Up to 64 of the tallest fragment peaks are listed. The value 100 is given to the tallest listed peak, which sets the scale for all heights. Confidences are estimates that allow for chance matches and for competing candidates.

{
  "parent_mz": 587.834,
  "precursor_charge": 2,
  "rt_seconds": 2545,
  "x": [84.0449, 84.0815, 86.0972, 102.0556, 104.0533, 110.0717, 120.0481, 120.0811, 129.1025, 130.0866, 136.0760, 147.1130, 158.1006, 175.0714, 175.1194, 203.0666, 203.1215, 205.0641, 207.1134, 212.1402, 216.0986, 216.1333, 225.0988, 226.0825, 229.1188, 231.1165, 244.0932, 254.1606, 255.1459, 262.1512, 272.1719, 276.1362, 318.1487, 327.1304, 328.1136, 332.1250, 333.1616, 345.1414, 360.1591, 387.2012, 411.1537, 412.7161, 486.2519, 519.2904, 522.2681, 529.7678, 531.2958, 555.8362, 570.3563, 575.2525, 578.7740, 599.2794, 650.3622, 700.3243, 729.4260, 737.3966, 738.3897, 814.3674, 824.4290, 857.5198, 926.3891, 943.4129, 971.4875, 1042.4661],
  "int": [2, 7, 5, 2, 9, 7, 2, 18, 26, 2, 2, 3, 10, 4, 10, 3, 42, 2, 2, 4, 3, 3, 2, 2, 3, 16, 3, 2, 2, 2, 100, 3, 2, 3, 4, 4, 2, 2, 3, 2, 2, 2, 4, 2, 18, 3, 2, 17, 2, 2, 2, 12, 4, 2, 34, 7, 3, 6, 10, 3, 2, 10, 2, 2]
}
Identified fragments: 729.43 -> y7; 555.84 -> precursor-CH4SO++; 175.12 -> y1; 104.05 -> immonium M; 84.08 -> immonium K-NH3; 86.10 -> immonium L/I; 857.52 -> y8; 318.15 -> b3; 531.30 -> y10++; 519.29 -> y5; 262.15 -> y2
Peptide candidates:
1. LGM[Oxidation]KPITGVSR (highly likely)
Modifications: oxidation on M3 | Theoretical neutral mass: 1173.6540 Da | Share of listed intensity explained: 19% | Bonds covered: 6 of 10 | Precursor neutral mass: 1173.653 Da
Likely co-fragmented peptide: DSFSSKPYSR, 2+, precursor 587.28. Ions: 203.07 -> b2; 522.27 -> y4; 650.36 -> y5; 737.40 -> y6; 824.43 -> y7

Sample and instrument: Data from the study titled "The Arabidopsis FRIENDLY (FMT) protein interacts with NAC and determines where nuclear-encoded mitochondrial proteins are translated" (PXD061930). The sample was prepared from Arabidopsis thaliana. Experimental condition: material: seedlings; time: 8 days growth, 6 h biotin labelling; medium: liquid medium; extract: streptavidin-purified biotinylated proteins, on-bead trypsin digest. Proteolysis was carried out with trypsin. Analysis was carried out on Q Exactive Plus.